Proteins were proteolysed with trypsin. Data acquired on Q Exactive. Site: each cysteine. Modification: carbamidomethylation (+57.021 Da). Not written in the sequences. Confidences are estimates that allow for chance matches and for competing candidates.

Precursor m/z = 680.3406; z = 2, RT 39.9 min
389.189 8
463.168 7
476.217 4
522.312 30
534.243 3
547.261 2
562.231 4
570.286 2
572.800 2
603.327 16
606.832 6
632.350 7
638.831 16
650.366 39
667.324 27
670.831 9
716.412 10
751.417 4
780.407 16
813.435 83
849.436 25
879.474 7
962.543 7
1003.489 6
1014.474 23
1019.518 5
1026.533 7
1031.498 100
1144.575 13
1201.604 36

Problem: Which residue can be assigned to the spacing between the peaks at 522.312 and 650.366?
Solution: Difference 128.054, in line with glutamine (Q) (residue mass 128.059).

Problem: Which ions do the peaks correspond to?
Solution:
522.312,y4
650.366,y5 +Q
813.435,y6 +Y
1031.498,y7 +W[Dioxidation]
1144.575,y8 +L
572.800,y8(2+)
1201.604,y9 +G
547.261,b5
632.350,y5-H2O
1014.474,y7-NH3
389.189,int GLW[Dioxidation]
476.217,int SGLW[Dioxidation]

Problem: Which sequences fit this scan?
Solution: ASGLW[Dioxidation]YQSFLR
Assignment confidence: 90%

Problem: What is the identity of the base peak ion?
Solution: Assignment for m/z 1031.498: y7, i.e. the last 7 residues (WYQSFLR), charge 1+.

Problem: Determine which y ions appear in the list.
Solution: y4, y5, y6, y7, y8 and y9.

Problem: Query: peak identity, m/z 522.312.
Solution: That peak, m/z 522.312, is y4: the last 4 residues (SFLR), charge 1+.